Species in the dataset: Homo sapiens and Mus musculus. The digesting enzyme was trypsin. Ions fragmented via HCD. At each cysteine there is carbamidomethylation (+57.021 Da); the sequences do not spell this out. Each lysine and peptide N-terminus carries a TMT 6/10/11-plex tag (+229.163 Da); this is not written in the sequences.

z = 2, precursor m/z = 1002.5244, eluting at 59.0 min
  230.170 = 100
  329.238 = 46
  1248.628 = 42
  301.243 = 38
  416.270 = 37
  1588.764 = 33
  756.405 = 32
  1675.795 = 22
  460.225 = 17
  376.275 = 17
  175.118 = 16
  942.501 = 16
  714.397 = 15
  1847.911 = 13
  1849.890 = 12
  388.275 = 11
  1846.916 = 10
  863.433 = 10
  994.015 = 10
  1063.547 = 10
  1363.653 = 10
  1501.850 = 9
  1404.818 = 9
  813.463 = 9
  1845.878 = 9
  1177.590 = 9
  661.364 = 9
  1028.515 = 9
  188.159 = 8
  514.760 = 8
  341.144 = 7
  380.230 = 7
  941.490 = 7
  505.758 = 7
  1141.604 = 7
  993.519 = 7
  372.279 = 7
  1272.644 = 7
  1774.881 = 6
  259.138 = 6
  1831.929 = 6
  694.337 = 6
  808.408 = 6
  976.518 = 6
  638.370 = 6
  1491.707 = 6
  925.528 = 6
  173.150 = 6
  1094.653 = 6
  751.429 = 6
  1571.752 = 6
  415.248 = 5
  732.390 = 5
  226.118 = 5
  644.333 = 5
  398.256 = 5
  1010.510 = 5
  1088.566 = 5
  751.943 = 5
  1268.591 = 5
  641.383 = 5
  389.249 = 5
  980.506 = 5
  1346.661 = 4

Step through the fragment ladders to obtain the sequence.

Precursor neutral mass is 2003.034 Da (m/z 1002.5244, charge state 2+).

y ions read from the C-terminal end; the starting point is water plus a proton (19.018):
y1 175.118: +156.100 = R
y3 389.249: +214.131 = possibly L/I + T
y? 661.364: +272.115 = unidentified residues
y? 732.390: +71.026 = A
y? 863.433: +131.043 = M
y? 976.518: +113.085 = L/I
y? 1063.547: +87.029 = S
y? 1177.590: +114.043 = N
y? 1248.628: +71.038 = A
y? 1363.653: +115.025 = D
y? 1491.707: +128.054 = Q
y? 1588.764: +97.057 = P
y? 1675.795: +87.031 = S
Subtract the last y ion from the whole peptide (MH+): 328.25 = V with the terminal +229.16

b ions read from the N-terminal end; the starting point is a proton (1.007):
b1 329.238: +328.231 = V with the terminal +229.16
b2 416.270: +87.032 = S
b4 641.383: +225.113 = possibly P + Q
b5 756.405: +115.022 = D
b7 941.490: +185.085 = possibly A + N, or G + Q
b8 1028.515: +87.025 = S
b9 1141.604: +113.089 = L/I
b10 1272.644: +131.040 = M

That gives VSPQDANSLMA{272.115}{214.131}R; these steps do not settle the rest. L is written for L/I.

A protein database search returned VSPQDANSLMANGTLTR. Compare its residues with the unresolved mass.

NGT accounts for the 272.115 gap (calc. 272.112).
LT accounts for the 214.131 gap (calc. 214.132).
The whole peptide comes to 2003.031 Da, against 2003.034 measured.

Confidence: firm
Fragment assignments: 175.12 is y1, 226.12 is int(PQ), 230.17 is intact tag, 259.14 is y2-17, 301.24 is a1, 329.24 is b1, 341.14 is int(PQD), 388.28 is a2, 389.25 is y3, 398.26 is b2-18, 416.27 is b2, 641.38 is b4, 644.33 is y6-17, 661.36 is y6, 732.39 is y7, 756.41 is b5, 863.43 is y8, 941.49 is b7, 976.52 is y9, 993.52 is precursor-18^2+, 994.02 is precursor-17^2+, 1010.51 is b8-18, 1028.52 is b8, 1063.55 is y10, 1141.60 is b9, 1177.59 is y11, 1248.63 is y12, 1272.64 is b10, 1363.65 is y13, 1491.71 is y14, 1571.75 is y15-17, 1588.76 is y15, 1675.80 is y16